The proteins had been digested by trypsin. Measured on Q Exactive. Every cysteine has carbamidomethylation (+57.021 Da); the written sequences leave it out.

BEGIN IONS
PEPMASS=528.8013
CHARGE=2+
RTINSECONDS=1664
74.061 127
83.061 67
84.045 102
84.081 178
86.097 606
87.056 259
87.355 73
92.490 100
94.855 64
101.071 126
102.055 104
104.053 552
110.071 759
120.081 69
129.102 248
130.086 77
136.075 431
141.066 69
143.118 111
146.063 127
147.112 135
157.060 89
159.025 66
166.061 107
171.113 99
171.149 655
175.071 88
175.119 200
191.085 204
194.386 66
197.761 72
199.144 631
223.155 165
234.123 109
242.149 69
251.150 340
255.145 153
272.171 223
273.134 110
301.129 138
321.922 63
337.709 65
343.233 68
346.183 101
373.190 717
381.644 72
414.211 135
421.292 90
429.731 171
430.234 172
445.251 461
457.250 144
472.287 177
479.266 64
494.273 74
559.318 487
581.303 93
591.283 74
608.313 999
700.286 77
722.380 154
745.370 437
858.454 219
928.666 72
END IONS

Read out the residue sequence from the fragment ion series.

The precursor ion (m/z 528.8013, charge 2+) has a neutral mass of 1055.588 Da.

Start at 19.018 (water plus a proton) and follow the y series from the C-terminus:
y1 175.119: +156.101 = R
y3 346.183: +171.064 = a gap that may be G + N (this step gives no order)
y4 445.251: +99.068 = V
y5 608.313: +163.062 = Y
y6 745.370: +137.057 = H
y7 858.454: +113.084 = L/I
Spacing between the final y ion and MH+: 198.14 = a gap consistent with V + V

Combined: [198.14]LHYV[171.064]R. These steps give only the mass of each gap. L stands for leucine or isoleucine, which have the same mass.

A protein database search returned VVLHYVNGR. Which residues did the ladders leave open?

- VV: calculated 198.137, observed 198.14
- NG: calculated 171.064, observed 171.064
The whole peptide comes to 1055.588 Da, against 1055.588 measured.

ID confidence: 99%
Peaks accounted for: {"y1": 175.119, "y3": 346.183, "y4": 445.251, "y5": 608.313, "y6": 745.370, "y6(2+)": 373.190, "y7": 858.454, "y7(2+)": 429.731, "y8(2+)": 479.266, "b2": 199.144, "y5-NH3": 591.283, "a2": 171.149, "internal LH-CO": 223.155, "internal LH": 251.150, "internal HY-CO": 273.134, "internal HY": 301.129, "internal LHY": 414.211, "L/I immonium": 86.097, "N immonium": 87.056, "H immonium": 110.071, "Y immonium": 136.075, "y7(2+) 13C": 430.234}